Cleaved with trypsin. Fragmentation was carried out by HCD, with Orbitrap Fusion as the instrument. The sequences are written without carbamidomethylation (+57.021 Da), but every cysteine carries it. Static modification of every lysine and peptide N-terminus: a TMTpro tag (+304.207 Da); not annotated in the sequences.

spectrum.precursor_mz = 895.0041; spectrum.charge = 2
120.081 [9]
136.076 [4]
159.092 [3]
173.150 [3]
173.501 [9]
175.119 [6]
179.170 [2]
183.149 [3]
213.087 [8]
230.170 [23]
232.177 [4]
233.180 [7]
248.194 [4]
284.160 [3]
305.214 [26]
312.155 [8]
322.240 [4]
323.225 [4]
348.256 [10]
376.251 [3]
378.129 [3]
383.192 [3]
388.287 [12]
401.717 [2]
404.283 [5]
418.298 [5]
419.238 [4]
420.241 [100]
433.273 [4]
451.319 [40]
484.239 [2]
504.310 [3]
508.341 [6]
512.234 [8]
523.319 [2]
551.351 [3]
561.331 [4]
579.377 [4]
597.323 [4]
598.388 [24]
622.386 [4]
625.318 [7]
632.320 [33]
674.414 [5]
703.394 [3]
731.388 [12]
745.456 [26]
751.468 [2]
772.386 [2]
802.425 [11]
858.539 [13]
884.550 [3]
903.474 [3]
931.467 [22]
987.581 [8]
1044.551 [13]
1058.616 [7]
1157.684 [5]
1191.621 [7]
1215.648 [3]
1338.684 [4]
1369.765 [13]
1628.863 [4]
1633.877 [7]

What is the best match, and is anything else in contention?
DPDVAELFFK
Probability correct: 99%
Next best: none

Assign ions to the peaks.
120.081 is imm(F); 213.087 is int. PD; 305.214 is cleaved tag; 312.155 is int. PDV; 383.192 is int. PDVA; 420.241 is b1; 451.319 is y1; 512.234 is int. PDVAE; 598.388 is y2; 625.318 is int. PDVAEL; 632.320 is b3; 703.394 is a4; 731.388 is b4; 745.456 is y3; 802.425 is b5; 858.539 is y4; 903.474 is a6; 931.467 is b6; 987.581 is y5; 1044.551 is b7; 1058.616 is y6; 1157.684 is y7; 1191.621 is b8; 1338.684 is b9; 1369.765 is y9

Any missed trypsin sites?
No missed cleavages.